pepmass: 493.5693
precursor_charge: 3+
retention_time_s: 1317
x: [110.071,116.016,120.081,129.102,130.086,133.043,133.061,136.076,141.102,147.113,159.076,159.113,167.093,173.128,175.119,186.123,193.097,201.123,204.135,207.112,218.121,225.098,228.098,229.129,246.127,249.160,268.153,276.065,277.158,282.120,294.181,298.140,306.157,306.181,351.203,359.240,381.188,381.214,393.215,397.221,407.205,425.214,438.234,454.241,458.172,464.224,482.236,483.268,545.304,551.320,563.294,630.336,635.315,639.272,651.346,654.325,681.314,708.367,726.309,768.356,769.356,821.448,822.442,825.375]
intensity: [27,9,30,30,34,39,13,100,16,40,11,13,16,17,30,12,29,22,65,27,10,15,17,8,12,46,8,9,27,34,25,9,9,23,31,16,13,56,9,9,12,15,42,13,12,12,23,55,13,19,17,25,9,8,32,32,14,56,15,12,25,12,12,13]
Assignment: [Carbamidomethyl]-VSHTVEDC[Carbamidomethyl]LSFK, tentative, 45%; else VSH[Carbamidomethyl]TVEDC[Carbamidomethyl]LSFK, doubtful, 25%; else something unlisted, doubtful, 30%
Explained peaks for the first candidate: {"y3": 381.214, "y1": 147.113, "C(cam) immonium": 133.043, "y1-NH3": 130.086, "y5": 654.325, "a1": 129.102, "F immonium": 120.081, "H immonium": 110.071, "y2-NH3": 277.158, "y6": 769.356, "y2": 294.181, "b4": 482.236, "b5-H2O": 563.294, "internal-SHTV": 425.214, "b3": 381.188, "b7": 825.375, "a4": 454.241, "b4-H2O": 464.224}

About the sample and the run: Species sampled: Homo sapiens. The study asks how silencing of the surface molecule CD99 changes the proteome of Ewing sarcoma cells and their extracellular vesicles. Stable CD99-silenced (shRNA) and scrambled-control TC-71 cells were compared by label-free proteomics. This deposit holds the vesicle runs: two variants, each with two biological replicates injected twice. Digestion was done with trypsin. Data acquired on Q Exactive.